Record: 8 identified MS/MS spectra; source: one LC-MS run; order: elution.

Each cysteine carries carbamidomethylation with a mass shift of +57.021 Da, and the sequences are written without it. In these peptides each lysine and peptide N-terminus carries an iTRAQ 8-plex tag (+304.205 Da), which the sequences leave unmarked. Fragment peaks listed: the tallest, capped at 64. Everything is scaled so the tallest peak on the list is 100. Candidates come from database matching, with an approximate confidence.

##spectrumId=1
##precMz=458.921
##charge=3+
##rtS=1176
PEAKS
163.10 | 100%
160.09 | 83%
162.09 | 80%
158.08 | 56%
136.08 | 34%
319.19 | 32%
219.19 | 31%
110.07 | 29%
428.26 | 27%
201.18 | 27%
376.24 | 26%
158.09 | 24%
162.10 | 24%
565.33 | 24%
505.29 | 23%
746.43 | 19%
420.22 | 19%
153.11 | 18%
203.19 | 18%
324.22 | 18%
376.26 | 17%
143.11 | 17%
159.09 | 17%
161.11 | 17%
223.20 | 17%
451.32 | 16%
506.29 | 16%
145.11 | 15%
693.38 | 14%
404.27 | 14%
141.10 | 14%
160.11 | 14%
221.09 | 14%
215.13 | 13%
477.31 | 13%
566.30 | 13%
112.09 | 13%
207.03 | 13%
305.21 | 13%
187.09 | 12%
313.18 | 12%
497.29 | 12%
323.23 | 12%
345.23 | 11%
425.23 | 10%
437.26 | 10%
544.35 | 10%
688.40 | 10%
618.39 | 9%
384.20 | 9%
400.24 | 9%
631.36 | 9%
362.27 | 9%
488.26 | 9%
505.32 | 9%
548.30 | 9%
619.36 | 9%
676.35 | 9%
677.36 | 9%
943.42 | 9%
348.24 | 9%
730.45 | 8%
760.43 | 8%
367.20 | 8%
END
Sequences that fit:
* AELQHM[Oxidation]LGR, 0.90
Monoisotopic mass: 1373.7392 Da
Intensity explained: 18%
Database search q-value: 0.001
Order not fixed by the main ion series: H5-M6, L7-R9
Assignments: imm(H) (110.07); imm(R-NH3) (112.09); y1-NH3 (158.09); whole tag (305.21); y3 (345.23); b1 (376.24); y4-CH4SO (428.26); a2 (477.31); b2 (505.29); b3 (618.39); y6-CH4SO (693.38); b4 (746.43)

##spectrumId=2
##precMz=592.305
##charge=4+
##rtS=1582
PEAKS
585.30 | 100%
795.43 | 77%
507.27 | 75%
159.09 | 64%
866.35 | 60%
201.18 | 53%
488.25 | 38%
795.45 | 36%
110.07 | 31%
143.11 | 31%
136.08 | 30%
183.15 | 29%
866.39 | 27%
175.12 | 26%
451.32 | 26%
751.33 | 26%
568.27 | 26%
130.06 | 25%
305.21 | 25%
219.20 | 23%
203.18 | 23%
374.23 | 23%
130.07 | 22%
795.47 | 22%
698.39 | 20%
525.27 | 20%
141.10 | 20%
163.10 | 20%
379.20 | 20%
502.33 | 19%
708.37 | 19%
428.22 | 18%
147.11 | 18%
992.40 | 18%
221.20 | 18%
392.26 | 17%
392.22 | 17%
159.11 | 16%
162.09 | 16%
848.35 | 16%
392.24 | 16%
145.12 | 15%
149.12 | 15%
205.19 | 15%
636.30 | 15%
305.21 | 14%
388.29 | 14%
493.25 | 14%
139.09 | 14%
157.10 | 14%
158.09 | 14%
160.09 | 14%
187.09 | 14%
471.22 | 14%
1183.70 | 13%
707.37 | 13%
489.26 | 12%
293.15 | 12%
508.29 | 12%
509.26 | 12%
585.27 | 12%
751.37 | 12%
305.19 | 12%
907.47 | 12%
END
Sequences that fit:
* SDEDDWSKPLPPSER, 0.99
Monoisotopic mass: 2365.2011 Da
Intensity explained: 40%
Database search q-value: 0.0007
Order not fixed by the main ion series: W6-K8, P12-E14
Assignments: y1-NH3 (158.09); imm(W) (159.09); y1 (175.12); y3-H2O++ (187.09); y5++ (293.15); whole tag (305.21); b1 (392.24); y4-NH3 (471.22); y4 (488.25); b2-H2O (489.26); b2 (507.27); y5-NH3 (568.27); y5 (585.30); b3 (636.30); y6 (698.39); b4 (751.33); y7 (795.45); b5-H2O (848.35); b5 (866.35)

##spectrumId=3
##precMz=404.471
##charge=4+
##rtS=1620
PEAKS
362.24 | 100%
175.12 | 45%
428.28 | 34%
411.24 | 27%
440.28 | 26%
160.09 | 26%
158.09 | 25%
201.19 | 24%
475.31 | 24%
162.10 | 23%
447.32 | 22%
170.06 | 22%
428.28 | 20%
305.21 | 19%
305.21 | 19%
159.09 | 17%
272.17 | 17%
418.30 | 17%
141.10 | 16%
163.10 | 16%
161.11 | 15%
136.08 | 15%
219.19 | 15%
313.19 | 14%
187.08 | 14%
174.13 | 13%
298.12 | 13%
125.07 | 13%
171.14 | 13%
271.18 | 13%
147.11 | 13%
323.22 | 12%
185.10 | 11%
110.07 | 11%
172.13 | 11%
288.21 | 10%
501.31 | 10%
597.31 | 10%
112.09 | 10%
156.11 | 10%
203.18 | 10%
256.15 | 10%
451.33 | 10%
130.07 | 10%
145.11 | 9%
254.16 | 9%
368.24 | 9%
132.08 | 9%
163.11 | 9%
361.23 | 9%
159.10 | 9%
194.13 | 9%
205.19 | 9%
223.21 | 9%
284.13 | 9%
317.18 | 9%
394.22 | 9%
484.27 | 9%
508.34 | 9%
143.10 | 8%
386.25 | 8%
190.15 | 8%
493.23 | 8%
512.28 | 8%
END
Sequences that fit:
* GLPWQGEDPRR, 0.90
Monoisotopic mass: 1613.8581 Da
Intensity explained: 28%
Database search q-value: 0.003
Order not fixed by the main ion series: P3-D8, P9-R10
Assignments: imm(R-NH3) (112.09); imm(W) (159.09); y1 (175.12); whole tag (305.21); b1 (362.24); y3-NH3 (411.24); y3 (428.28); a2 (447.32); b2 (475.31)

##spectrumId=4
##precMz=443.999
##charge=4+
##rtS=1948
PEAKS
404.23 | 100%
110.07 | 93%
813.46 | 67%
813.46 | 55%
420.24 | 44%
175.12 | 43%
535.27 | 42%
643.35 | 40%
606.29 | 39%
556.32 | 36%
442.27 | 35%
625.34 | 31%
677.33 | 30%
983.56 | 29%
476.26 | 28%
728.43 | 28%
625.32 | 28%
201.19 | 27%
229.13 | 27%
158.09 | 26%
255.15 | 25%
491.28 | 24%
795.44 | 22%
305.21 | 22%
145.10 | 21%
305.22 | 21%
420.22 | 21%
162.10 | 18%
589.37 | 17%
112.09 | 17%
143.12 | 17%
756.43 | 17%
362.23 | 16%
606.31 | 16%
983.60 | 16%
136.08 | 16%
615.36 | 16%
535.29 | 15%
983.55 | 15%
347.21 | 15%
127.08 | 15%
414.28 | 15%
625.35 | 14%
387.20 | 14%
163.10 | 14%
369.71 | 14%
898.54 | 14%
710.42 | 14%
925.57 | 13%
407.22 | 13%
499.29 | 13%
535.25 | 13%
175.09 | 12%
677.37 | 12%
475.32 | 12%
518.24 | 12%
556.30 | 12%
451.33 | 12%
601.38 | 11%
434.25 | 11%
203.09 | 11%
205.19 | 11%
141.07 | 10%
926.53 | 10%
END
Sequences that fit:
* HGGSLGLGLAAMGTAR, 0.99
Monoisotopic mass: 1771.9670 Da
Intensity explained: 55%
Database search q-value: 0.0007
Order not fixed by the main ion series: T14-A15
Assignments: imm(H) (110.07); imm(R-NH3) (112.09); y1-NH3 (158.09); int AM-CO (175.09); y1 (175.12); int AM (203.09); y2-NH3 (229.13); whole tag (305.21); y3 (347.21); b5-H2O++ (369.71); y4-NH3 (387.20); y4 (404.23); a1 (414.28); b1 (442.27); b2 (499.29); y5-NH3 (518.24); y5 (535.27); b3 (556.32); y6 (606.29); b4-H2O (625.34); b4 (643.35); y7 (677.33); b5 (756.43); b6-H2O (795.44); b6 (813.46); a7 (898.54); b7 (926.53); b8 (983.56)

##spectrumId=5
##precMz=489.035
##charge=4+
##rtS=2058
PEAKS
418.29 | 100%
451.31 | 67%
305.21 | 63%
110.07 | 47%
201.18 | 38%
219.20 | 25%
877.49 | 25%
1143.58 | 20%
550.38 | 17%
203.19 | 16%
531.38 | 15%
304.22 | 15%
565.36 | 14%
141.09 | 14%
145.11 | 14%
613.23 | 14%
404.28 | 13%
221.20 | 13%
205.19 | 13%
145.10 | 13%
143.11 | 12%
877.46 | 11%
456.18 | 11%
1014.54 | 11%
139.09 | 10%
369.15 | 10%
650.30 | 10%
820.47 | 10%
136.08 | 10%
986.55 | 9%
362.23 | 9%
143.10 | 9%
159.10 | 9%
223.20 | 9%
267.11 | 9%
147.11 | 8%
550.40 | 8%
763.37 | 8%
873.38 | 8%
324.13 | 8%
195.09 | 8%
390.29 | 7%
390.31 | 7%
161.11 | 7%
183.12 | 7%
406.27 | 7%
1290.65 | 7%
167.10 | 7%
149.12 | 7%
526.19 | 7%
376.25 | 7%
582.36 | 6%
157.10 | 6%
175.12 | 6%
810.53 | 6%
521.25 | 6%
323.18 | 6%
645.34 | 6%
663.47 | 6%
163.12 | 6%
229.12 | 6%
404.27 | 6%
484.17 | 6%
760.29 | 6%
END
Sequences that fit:
* LISSDGHEFIVK, 0.99
Monoisotopic mass: 1952.1192 Da
Intensity explained: 46%
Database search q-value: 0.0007
Order not fixed by the main ion series: S3-D5
Assignments: imm(H) (110.07); whole tag (305.21); a1 (390.31); b1 (418.29); y1 (451.31); b2 (531.38); y2 (550.38); y3 (663.47); y4 (810.53); b5 (820.47); b6 (877.49); a7 (986.55); b7 (1014.54); b8 (1143.58); b9 (1290.65)

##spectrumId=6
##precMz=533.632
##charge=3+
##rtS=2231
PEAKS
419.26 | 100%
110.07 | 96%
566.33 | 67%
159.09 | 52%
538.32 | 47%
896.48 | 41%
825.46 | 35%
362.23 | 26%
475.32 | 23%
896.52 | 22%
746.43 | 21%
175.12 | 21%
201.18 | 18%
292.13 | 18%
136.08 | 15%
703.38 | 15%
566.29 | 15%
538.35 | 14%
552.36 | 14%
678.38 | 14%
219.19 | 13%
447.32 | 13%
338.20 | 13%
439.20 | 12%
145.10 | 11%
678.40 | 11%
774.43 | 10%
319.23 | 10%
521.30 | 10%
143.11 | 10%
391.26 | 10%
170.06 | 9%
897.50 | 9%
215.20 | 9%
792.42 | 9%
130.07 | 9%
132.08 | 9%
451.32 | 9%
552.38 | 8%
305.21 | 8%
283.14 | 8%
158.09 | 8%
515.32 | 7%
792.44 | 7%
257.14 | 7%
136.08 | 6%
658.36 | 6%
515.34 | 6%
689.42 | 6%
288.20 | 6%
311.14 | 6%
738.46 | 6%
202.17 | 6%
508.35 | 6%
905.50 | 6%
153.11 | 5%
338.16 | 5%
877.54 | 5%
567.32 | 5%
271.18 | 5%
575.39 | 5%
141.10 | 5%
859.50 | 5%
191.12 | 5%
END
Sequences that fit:
* NFHAFYQVLR, 0.99
Monoisotopic mass: 1597.8672 Da
Intensity explained: 54%
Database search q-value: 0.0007
Order not fixed by the main ion series: Q7-V8
Assignments: imm(H) (110.07); imm(Y) (136.08); y1-NH3 (158.09); y1 (175.12); y2-NH3 (271.18); int FY-CO (283.14); y2 (288.20); int YQ (292.13); whole tag (305.21); int FY (311.14); a1 (391.26); b1 (419.26); int FYQ (439.20); y4 (515.34); a2 (538.32); b2 (566.33); y5 (678.38); b3 (703.38); b4 (774.43); y6 (825.46); y7 (896.48)

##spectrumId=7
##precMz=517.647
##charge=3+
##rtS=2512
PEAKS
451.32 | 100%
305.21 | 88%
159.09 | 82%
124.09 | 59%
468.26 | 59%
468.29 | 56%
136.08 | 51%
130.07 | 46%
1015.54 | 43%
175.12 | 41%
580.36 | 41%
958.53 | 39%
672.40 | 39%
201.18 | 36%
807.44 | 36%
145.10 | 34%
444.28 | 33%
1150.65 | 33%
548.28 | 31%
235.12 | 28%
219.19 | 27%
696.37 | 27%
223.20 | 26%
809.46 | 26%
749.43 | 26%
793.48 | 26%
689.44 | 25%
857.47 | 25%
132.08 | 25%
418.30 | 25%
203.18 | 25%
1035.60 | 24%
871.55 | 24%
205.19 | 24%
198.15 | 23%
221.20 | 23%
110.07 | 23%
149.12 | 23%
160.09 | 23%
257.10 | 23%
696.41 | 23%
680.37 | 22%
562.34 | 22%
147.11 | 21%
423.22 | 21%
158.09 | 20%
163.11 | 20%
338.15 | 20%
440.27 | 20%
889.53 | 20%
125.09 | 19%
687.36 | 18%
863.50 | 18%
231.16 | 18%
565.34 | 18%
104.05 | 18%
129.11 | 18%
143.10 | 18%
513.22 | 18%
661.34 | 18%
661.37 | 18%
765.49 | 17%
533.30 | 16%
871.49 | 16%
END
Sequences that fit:
* RLDLSFNLLR, 0.90
Monoisotopic mass: 1549.9247 Da
Intensity explained: 16%
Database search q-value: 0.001
Order not fixed by the main ion series: L2-D3, F6-N7
Assignments: y1-NH3 (158.09); y1 (175.12); b1++ (231.16); whole tag (305.21); b3-NH3 (672.40); b3 (689.44); y6 (749.43); b5 (889.53); b7 (1150.65)

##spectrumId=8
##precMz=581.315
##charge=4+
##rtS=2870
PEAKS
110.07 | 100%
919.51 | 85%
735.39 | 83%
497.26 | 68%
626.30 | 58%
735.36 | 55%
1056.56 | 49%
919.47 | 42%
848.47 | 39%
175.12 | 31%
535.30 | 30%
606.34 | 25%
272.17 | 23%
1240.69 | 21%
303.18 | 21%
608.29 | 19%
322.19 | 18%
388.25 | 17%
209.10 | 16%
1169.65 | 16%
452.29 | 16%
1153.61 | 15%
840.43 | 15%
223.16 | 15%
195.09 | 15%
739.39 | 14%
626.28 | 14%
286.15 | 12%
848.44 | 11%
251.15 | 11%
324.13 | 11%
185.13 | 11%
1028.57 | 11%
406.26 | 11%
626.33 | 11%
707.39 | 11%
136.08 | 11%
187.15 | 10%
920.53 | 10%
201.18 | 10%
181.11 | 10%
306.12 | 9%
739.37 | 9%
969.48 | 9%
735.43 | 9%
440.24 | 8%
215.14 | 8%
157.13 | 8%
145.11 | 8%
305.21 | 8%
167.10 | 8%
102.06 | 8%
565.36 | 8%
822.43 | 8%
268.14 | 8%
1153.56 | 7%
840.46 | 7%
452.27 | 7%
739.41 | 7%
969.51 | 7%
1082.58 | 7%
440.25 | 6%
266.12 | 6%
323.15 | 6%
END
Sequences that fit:
* TEAEIAHIALETLEGHQR, 0.99
Monoisotopic mass: 2321.2282 Da
Intensity explained: 76%
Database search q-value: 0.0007
Order not fixed by the main ion series: none
Assignments: imm(E) (102.06); imm(H) (110.07); int IA-CO (157.13); int GH-CO (167.10); y1 (175.12); int AH-CO (181.11); int IA (185.13); int TL-CO (187.15); int GH (195.09); int AH (209.10); int TL (215.14); int HI-CO (223.16); int HI (251.15); int HQ (266.12); y2-NH3 (286.15); y2 (303.18); whole tag (305.21); int EGH-H2O (306.12); int IAH (322.19); int GHQ (323.15); int EGH (324.13); b1 (406.26); y3 (440.24); y4 (497.26); b2 (535.30); b3 (606.34); y5-H2O (608.29); y5 (626.30); a4 (707.39); b4 (735.39); y6 (739.39); y7-H2O (822.43); y7 (840.43); b5 (848.47); b6 (919.51); y8 (969.48); a7 (1028.57); b7 (1056.56); y9 (1082.58); y10 (1153.61); b8 (1169.65); b9 (1240.69)

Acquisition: Sample origin: Felis catus. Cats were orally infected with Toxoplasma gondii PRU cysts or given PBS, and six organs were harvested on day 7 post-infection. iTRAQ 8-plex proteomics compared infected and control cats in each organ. Recorded for this sample: time: 7 days post-infection. The enzyme used for digestion was trypsin. Run on TripleTOF 5600.